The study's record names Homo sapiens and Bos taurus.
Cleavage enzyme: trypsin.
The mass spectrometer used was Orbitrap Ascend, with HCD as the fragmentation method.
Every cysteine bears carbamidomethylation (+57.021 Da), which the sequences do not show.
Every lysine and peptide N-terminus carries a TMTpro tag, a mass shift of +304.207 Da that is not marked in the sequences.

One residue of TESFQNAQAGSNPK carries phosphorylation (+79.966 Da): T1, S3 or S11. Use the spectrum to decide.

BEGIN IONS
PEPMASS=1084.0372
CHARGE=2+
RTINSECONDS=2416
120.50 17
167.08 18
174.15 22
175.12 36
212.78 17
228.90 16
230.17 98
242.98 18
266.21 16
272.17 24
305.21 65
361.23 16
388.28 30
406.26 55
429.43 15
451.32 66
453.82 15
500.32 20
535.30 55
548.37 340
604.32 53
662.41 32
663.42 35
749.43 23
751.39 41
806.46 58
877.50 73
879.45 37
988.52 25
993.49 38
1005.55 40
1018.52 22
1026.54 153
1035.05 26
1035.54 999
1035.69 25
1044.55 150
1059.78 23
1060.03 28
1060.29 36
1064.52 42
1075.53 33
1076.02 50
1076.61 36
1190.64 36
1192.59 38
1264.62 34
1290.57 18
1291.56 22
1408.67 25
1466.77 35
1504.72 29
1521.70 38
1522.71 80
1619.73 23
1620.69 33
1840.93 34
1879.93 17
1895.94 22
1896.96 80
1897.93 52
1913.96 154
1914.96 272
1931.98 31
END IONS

Putting the modification on S3 matches b1 at 406.26 and b2 at 535.30; putting it on T1 does not. y5 at 806.46, y6 at 877.50 and y7 at 1005.55: consistent with S3, not with S11. The site is S3: TES(+79.97)FQNAQAGSNPK.

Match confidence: secure, 99%
Matched peaks: 305.21 [tag ion] | 406.26 [b1] | 451.32 [y1] | 535.30 [b2] | 548.37 [y2] | 604.32 [b3-H3PO4] | 662.41 [y3] | 749.43 [y4] | 751.39 [b4-H3PO4] | 806.46 [y5] | 877.50 [y6] | 879.45 [b5-H3PO4] | 988.52 [y7-NH3] | 993.49 [b6-H3PO4] | 1005.55 [y7] | 1035.05 [prec-H3PO4²⁺] | 1064.52 [b7-H3PO4] | 1075.53 [prec-NH3²⁺] | 1076.61 [y8] | 1190.64 [y9] | 1192.59 [b8-H3PO4] | 1290.57 [b8] | 1521.70 [b12-H3PO4]